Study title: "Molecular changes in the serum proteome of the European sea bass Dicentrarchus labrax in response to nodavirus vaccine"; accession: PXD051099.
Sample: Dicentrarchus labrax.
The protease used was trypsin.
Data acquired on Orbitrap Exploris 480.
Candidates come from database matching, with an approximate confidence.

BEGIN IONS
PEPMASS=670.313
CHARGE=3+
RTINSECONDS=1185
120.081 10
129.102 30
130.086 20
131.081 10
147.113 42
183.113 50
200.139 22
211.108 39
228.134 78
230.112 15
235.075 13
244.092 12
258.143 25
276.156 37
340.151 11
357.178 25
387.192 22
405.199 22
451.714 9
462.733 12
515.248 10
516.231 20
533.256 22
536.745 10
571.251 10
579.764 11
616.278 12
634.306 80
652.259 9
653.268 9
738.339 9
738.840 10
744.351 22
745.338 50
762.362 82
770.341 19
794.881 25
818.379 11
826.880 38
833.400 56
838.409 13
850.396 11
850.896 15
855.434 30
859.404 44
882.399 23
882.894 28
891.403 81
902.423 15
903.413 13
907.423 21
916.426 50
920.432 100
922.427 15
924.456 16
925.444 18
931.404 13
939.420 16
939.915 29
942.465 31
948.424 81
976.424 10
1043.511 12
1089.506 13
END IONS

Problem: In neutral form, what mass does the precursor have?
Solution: The value is 2007.917 Da, the product of (m/z − 1.00728) and 3.

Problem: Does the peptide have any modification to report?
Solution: Yes. Modification list: oxidation on M9.

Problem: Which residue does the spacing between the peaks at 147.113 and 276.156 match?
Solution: Observed difference: 129.043. Matching residue: glutamate (E). Residue mass: 129.043.

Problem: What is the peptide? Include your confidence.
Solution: {"LNELRDNSM[+15.9949]SAQTQEEK": 0.99}

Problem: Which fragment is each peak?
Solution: 147.113 (y1); 276.156 (y2); 405.199 (y3); 533.256 (y4); 634.306 (y5); 762.362 (y6); 833.400 (y7); 920.432 (y8); 770.341 (y13^2); 826.880 (y14^2); 891.403 (y15^2); 948.424 (y16^2); 228.134 (b2); 357.178 (b3); 855.434 (b7); 942.465 (b8); 1089.506 (b9); 738.840 (b13^2); 129.102 (y1-H2O); 130.086 (y1-NH3); 258.143 (y2-H2O); 387.192 (y3-H2O); 515.248 (y4-H2O); 516.231 (y4-NH3); 744.351 (y6-H2O); 745.338 (y6-NH3); 902.423 (y8-H2O); 903.413 (y8-NH3); 451.714 (y8-H2O^2); 738.339 (y13-CH4SO^2); 794.881 (y14-CH4SO^2); 859.404 (y15-CH4SO^2); 882.399 (y15-H2O^2); 882.894 (y15-NH3^2); 916.426 (y16-CH4SO^2); 939.420 (y16-H2O^2); 939.915 (y16-NH3^2); 211.108 (b2-NH3); 340.151 (b3-NH3); 838.409 (b7-NH3); 924.456 (b8-H2O); 925.444 (b8-NH3); 462.733 (b8-H2O^2); 536.745 (b9-NH3^2); 579.764 (b10-H2O^2); 200.139 (a2); 230.112 (internal QT); 235.075 (internal SM[+15.9949]); 244.092 (internal NE)

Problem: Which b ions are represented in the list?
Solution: b2, b3, b7, b8, b9 and b13.

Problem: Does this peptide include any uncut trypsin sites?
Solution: The number of missed sites is 1: after R5.